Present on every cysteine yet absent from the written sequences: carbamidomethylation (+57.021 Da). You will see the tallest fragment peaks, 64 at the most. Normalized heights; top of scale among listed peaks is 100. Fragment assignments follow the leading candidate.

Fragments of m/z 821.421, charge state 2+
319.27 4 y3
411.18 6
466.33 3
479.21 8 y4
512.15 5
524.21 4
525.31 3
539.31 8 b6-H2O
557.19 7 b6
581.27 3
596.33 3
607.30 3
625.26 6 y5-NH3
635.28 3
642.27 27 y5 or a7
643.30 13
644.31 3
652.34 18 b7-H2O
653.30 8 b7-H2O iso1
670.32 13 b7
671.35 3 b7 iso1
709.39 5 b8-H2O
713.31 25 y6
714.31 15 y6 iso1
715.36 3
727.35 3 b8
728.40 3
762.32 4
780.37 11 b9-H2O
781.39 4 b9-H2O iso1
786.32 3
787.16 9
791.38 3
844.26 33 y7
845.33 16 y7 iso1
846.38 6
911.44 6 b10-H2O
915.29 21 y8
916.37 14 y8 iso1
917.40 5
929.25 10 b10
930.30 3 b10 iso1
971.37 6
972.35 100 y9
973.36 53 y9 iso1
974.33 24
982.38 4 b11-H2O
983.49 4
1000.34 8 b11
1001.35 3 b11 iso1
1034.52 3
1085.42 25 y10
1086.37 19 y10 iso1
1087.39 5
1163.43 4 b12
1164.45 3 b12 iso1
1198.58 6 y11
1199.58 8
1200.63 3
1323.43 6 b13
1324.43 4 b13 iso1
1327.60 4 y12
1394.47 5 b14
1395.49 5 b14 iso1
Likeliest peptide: AGSVELLGAMAYCAPK[+4.0251]
Conf.: very high, 99%
Competing matches: none in contention
PTMs: a SILAC label on K16 | Bonds covered: 11 of 15 | From protein: Stalled ribosome sensor GCN1 (GCN1, Q92616) | Organism: Homo sapiens | Precursor neutral mass: 1640.827 Da | Order not shown by the fragments: A1-V4, P15-K16

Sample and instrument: The sample was prepared from Homo sapiens. Experimental condition: strain: RPE-1; material: cell lysate; extract: GFP nanotrap immunoprecipitation; silac channels: GFP (light), GFP-SNX3 (medium), GFP-SNX12 (heavy). Proteolysis was carried out with trypsin. Which instrument and fragmentation? LTQ Orbitrap Velos and CID. Fragment tolerance: 0.5 m/z.